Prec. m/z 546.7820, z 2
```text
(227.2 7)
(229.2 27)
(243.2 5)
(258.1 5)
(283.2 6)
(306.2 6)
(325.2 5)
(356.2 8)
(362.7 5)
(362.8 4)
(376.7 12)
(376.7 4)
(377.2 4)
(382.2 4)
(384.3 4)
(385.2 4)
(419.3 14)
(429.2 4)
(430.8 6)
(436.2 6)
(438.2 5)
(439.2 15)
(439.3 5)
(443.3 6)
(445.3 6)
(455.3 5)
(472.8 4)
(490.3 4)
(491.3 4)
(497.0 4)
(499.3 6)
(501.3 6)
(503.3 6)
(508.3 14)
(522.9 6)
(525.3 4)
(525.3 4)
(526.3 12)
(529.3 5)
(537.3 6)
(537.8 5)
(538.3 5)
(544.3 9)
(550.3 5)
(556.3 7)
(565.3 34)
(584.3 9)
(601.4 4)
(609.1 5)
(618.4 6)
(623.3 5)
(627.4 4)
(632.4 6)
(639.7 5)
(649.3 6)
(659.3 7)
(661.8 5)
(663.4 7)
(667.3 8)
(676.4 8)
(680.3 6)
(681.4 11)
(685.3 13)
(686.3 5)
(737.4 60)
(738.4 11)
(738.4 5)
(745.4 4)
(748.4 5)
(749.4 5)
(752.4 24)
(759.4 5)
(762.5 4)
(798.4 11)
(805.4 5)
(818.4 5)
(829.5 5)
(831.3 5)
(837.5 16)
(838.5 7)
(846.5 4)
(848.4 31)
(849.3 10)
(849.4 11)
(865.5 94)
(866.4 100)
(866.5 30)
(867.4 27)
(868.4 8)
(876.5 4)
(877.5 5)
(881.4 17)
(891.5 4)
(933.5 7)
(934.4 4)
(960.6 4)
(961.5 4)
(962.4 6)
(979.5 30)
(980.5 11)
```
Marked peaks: 227.2 [b(2)], 283.2 [y(2)], 356.2 [b(3)], 385.2 [a(4)], 508.3 [y(4)], 565.3 [y(5)], 680.3 [y(6)], 737.4 [y(7)], 738.4 [y(7) M+1], 866.4 [y(8)], 961.5 [y(9)-H2O], 962.4 [y(9)-NH3], 979.5 [y(9)], 980.5 [y(9) M+1]
Plausible peptides: {"LLEGDGPKTY": "very high"}
Modified residues: none; Theoretical neutral mass: 1091.5499 Da; Precursor error: -0.4 ppm; Explained intensity: 29%; Bonds covered: 7 of 9; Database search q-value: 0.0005; Stretches of unproven order: P7-K8, T9-Y10

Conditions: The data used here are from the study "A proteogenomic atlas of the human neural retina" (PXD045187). The sample was sourced from Homo sapiens. Conditions of this sample: material: neural retina; clinical group: healthy (no visual impairment). Proteolysis was carried out with chymotrypsin. Instrument | timsTOF Pro 2. Fragment masses are of low resolution, good to about 0.5 m/z.